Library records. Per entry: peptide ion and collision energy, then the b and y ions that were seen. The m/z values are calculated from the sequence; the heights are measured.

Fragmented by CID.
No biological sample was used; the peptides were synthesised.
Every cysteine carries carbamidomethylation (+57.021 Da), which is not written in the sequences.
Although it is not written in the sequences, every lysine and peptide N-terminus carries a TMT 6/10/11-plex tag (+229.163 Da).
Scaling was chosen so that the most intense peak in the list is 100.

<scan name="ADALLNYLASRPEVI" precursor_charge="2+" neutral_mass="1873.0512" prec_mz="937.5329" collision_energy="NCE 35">
<peaks>
<Peak mz="301.207" intensity="6" annotation="b1"/>
<Peak mz="416.234" intensity="44" annotation="b2"/>
<Peak mz="442.764" intensity="51" annotation="y8++"/>
<Peak mz="457.266" intensity="4" annotation="y4"/>
<Peak mz="487.271" intensity="18" annotation="b3"/>
<Peak mz="581.317" intensity="3" annotation="y10++"/>
<Peak mz="600.355" intensity="26" annotation="b4"/>
<Peak mz="613.367" intensity="12" annotation="y5"/>
<Peak mz="637.859" intensity="6" annotation="y11++"/>
<Peak mz="694.401" intensity="8" annotation="y12++"/>
<Peak mz="700.399" intensity="13" annotation="y6"/>
<Peak mz="709.404" intensity="49" annotation="b11++"/>
<Peak mz="713.440" intensity="19" annotation="b5"/>
<Peak mz="729.919" intensity="5" annotation="y13++"/>
<Peak mz="757.930" intensity="22" annotation="b12++"/>
<Peak mz="771.436" intensity="23" annotation="y7"/>
<Peak mz="787.433" intensity="12" annotation="y14++"/>
<Peak mz="822.451" intensity="73" annotation="b13++"/>
<Peak mz="827.482" intensity="16" annotation="b6"/>
<Peak mz="871.986" intensity="100" annotation="b14++"/>
<Peak mz="884.520" intensity="19" annotation="y8"/>
<Peak mz="990.546" intensity="23" annotation="b7"/>
<Peak mz="1047.583" intensity="16" annotation="y9"/>
<Peak mz="1103.630" intensity="12" annotation="b8"/>
<Peak mz="1161.626" intensity="32" annotation="y10"/>
<Peak mz="1174.667" intensity="13" annotation="b9"/>
<Peak mz="1261.699" intensity="9" annotation="b10"/>
<Peak mz="1274.710" intensity="19" annotation="y11"/>
<Peak mz="1387.794" intensity="6" annotation="y12"/>
<Peak mz="1417.800" intensity="4" annotation="b11"/>
<Peak mz="1458.832" intensity="39" annotation="y13"/>
<Peak mz="1514.853" intensity="2" annotation="b12"/>
<Peak mz="1573.858" intensity="9" annotation="y14"/>
<Peak mz="1643.895" intensity="3" annotation="b13"/>
</peaks>
</scan>

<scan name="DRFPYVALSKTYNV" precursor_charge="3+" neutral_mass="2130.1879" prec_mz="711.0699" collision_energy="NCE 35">
<peaks>
<Peak mz="232.129" intensity="8" annotation="y2"/>
<Peak mz="251.153" intensity="17" annotation="b2++"/>
<Peak mz="345.197" intensity="42" annotation="b1"/>
<Peak mz="454.745" intensity="25" annotation="b5++"/>
<Peak mz="496.240" intensity="17" annotation="y4"/>
<Peak mz="501.298" intensity="8" annotation="b2"/>
<Peak mz="504.279" intensity="83" annotation="b6++"/>
<Peak mz="539.798" intensity="100" annotation="b7++"/>
<Peak mz="596.340" intensity="92" annotation="b8++"/>
<Peak mz="612.363" intensity="8" annotation="y9++"/>
<Peak mz="639.856" intensity="50" annotation="b9++"/>
<Peak mz="648.367" intensity="17" annotation="b3"/>
<Peak mz="693.895" intensity="17" annotation="y10++"/>
<Peak mz="818.485" intensity="58" annotation="b10++"/>
<Peak mz="853.498" intensity="42" annotation="y5"/>
<Peak mz="869.009" intensity="33" annotation="b11++"/>
<Peak mz="894.006" intensity="92" annotation="y13++"/>
<Peak mz="908.483" intensity="25" annotation="b5"/>
<Peak mz="940.530" intensity="100" annotation="y6"/>
<Peak mz="950.540" intensity="83" annotation="b12++"/>
<Peak mz="1007.551" intensity="50" annotation="b6"/>
<Peak mz="1053.614" intensity="42" annotation="y7"/>
<Peak mz="1078.588" intensity="33" annotation="b7"/>
<Peak mz="1124.651" intensity="33" annotation="y8"/>
<Peak mz="1191.672" intensity="17" annotation="b8"/>
</peaks>
</scan>

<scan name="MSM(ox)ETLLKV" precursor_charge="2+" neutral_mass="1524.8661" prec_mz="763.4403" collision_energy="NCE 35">
<peaks>
<Peak mz="361.211" intensity="26" annotation="b1"/>
<Peak mz="448.243" intensity="16" annotation="b2"/>
<Peak mz="475.344" intensity="41" annotation="y2"/>
<Peak mz="539.823" intensity="2" annotation="y7++"/>
<Peak mz="583.339" intensity="1" annotation="y8++"/>
<Peak mz="588.428" intensity="34" annotation="y3"/>
<Peak mz="595.278" intensity="4" annotation="b3"/>
<Peak mz="701.512" intensity="24" annotation="y4"/>
<Peak mz="704.901" intensity="100" annotation="b8++"/>
<Peak mz="724.321" intensity="21" annotation="b4"/>
<Peak mz="802.560" intensity="37" annotation="y5"/>
<Peak mz="825.368" intensity="9" annotation="b5"/>
<Peak mz="931.603" intensity="17" annotation="y6"/>
<Peak mz="938.452" intensity="15" annotation="b6"/>
<Peak mz="1051.536" intensity="24" annotation="b7"/>
<Peak mz="1078.638" intensity="6" annotation="y7"/>
<Peak mz="1165.670" intensity="22" annotation="y8"/>
</peaks>
</scan>

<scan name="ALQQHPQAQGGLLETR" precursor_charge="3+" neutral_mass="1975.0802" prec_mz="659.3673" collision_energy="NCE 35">
<peaks>
<Peak mz="259.650" intensity="2" annotation="y4++"/>
<Peak mz="276.167" intensity="29" annotation="y2"/>
<Peak mz="301.207" intensity="3" annotation="b1"/>
<Peak mz="373.214" intensity="1" annotation="y7++"/>
<Peak mz="404.237" intensity="22" annotation="b5++"/>
<Peak mz="405.209" intensity="4" annotation="y3"/>
<Peak mz="414.291" intensity="6" annotation="b2"/>
<Peak mz="452.764" intensity="2" annotation="b6++"/>
<Peak mz="516.793" intensity="28" annotation="b7++"/>
<Peak mz="518.293" intensity="8" annotation="y4"/>
<Peak mz="536.791" intensity="1" annotation="y10++"/>
<Peak mz="542.350" intensity="12" annotation="b3"/>
<Peak mz="552.312" intensity="17" annotation="b8++"/>
<Peak mz="585.317" intensity="89" annotation="y11++"/>
<Peak mz="616.341" intensity="12" annotation="b9++"/>
<Peak mz="631.377" intensity="2" annotation="y5"/>
<Peak mz="644.852" intensity="17" annotation="b10++"/>
<Peak mz="670.409" intensity="35" annotation="b4"/>
<Peak mz="673.362" intensity="8" annotation="b11++"/>
<Peak mz="688.399" intensity="6" annotation="y6"/>
<Peak mz="729.904" intensity="19" annotation="b12++"/>
<Peak mz="745.420" intensity="23" annotation="y7"/>
<Peak mz="781.905" intensity="2" annotation="y14++"/>
<Peak mz="786.446" intensity="16" annotation="b13++"/>
<Peak mz="807.467" intensity="100" annotation="b5"/>
<Peak mz="838.447" intensity="2" annotation="y15++"/>
<Peak mz="850.968" intensity="63" annotation="b14++"/>
<Peak mz="873.479" intensity="17" annotation="y8"/>
<Peak mz="901.492" intensity="1" annotation="b15++"/>
<Peak mz="944.516" intensity="31" annotation="y9"/>
<Peak mz="1072.575" intensity="4" annotation="y10"/>
<Peak mz="1169.627" intensity="25" annotation="y11"/>
</peaks>
</scan>

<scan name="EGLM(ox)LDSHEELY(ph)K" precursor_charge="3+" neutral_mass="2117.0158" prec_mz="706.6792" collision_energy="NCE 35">
<peaks>
<Peak mz="310.156" intensity="1" annotation="y2++"/>
<Peak mz="359.213" intensity="8" annotation="b1"/>
<Peak mz="366.698" intensity="9" annotation="y3++"/>
<Peak mz="376.276" intensity="63" annotation="y1"/>
<Peak mz="416.234" intensity="8" annotation="b2"/>
<Peak mz="431.220" intensity="3" annotation="y4++"/>
<Peak mz="495.741" intensity="3" annotation="y5++"/>
<Peak mz="529.318" intensity="18" annotation="b3"/>
<Peak mz="564.270" intensity="19" annotation="y6++"/>
<Peak mz="564.781" intensity="47" annotation="b8++"/>
<Peak mz="607.786" intensity="100" annotation="y7++"/>
<Peak mz="619.305" intensity="63" annotation="y2"/>
<Peak mz="629.303" intensity="58" annotation="b9++"/>
<Peak mz="665.300" intensity="29" annotation="y8++"/>
<Peak mz="676.354" intensity="54" annotation="b4"/>
<Peak mz="693.824" intensity="60" annotation="b10++"/>
<Peak mz="721.842" intensity="4" annotation="y9++"/>
<Peak mz="732.389" intensity="74" annotation="y3"/>
<Peak mz="750.366" intensity="34" annotation="b11++"/>
<Peak mz="789.438" intensity="11" annotation="b5"/>
<Peak mz="795.360" intensity="5" annotation="y10++"/>
<Peak mz="861.432" intensity="9" annotation="y4"/>
<Peak mz="871.881" intensity="17" annotation="b12++"/>
<Peak mz="880.412" intensity="8" annotation="y12++"/>
<Peak mz="904.465" intensity="72" annotation="b6"/>
<Peak mz="990.475" intensity="17" annotation="y5"/>
<Peak mz="991.497" intensity="24" annotation="b7"/>
<Peak mz="1127.534" intensity="2" annotation="y6"/>
<Peak mz="1128.556" intensity="6" annotation="b8"/>
<Peak mz="1214.566" intensity="2" annotation="y7"/>
<Peak mz="1257.598" intensity="13" annotation="b9"/>
</peaks>
</scan>

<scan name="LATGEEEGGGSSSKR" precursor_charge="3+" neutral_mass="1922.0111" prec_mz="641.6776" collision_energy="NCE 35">
<peaks>
<Peak mz="266.692" intensity="2" annotation="y2++"/>
<Peak mz="310.208" intensity="2" annotation="y3++"/>
<Peak mz="343.254" intensity="20" annotation="b1"/>
<Peak mz="353.724" intensity="3" annotation="y4++"/>
<Peak mz="397.240" intensity="3" annotation="y5++"/>
<Peak mz="414.291" intensity="14" annotation="b2"/>
<Peak mz="425.751" intensity="5" annotation="y6++"/>
<Peak mz="454.262" intensity="4" annotation="y7++"/>
<Peak mz="482.772" intensity="100" annotation="y8++"/>
<Peak mz="515.339" intensity="13" annotation="b3"/>
<Peak mz="532.377" intensity="3" annotation="y2"/>
<Peak mz="547.294" intensity="61" annotation="y9++"/>
<Peak mz="572.361" intensity="5" annotation="b4"/>
<Peak mz="611.815" intensity="44" annotation="y10++"/>
<Peak mz="619.409" intensity="17" annotation="y3"/>
<Peak mz="676.336" intensity="3" annotation="y11++"/>
<Peak mz="701.403" intensity="33" annotation="b5"/>
<Peak mz="704.847" intensity="17" annotation="y12++"/>
<Peak mz="706.441" intensity="4" annotation="y4"/>
<Peak mz="755.371" intensity="31" annotation="y13++"/>
<Peak mz="790.889" intensity="76" annotation="y14++"/>
<Peak mz="793.473" intensity="4" annotation="y5"/>
<Peak mz="830.446" intensity="38" annotation="b6"/>
<Peak mz="850.494" intensity="3" annotation="y6"/>
<Peak mz="874.957" intensity="40" annotation="b14++"/>
<Peak mz="907.516" intensity="3" annotation="y7"/>
<Peak mz="959.488" intensity="36" annotation="b7"/>
<Peak mz="964.537" intensity="7" annotation="y8"/>
<Peak mz="1016.510" intensity="5" annotation="b8"/>
<Peak mz="1073.531" intensity="2" annotation="b9"/>
<Peak mz="1093.580" intensity="4" annotation="y9"/>
<Peak mz="1130.553" intensity="2" annotation="b10"/>
<Peak mz="1222.623" intensity="1" annotation="y10"/>
<Peak mz="1408.687" intensity="2" annotation="y12"/>
</peaks>
</scan>